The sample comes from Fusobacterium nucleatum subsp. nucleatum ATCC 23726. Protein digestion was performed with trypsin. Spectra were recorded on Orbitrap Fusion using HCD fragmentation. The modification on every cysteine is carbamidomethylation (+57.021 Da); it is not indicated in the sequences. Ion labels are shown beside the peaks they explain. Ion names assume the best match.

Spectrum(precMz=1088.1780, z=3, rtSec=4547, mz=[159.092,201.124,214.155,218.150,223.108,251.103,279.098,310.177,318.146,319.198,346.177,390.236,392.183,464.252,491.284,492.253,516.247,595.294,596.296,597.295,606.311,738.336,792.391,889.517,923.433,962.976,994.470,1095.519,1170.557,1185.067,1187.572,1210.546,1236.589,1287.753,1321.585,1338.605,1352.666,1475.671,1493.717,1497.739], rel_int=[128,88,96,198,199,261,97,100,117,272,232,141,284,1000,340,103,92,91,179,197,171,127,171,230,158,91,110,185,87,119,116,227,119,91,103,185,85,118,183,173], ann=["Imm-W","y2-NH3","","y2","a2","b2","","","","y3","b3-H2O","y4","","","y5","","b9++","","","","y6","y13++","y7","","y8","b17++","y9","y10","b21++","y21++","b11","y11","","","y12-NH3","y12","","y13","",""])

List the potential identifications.
YSISTLNDHGVKTEELHQDTAMWDTATAK
Reliability: 0.99
Close rivals: none found

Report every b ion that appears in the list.
b2, b9, b11, b17 and b21.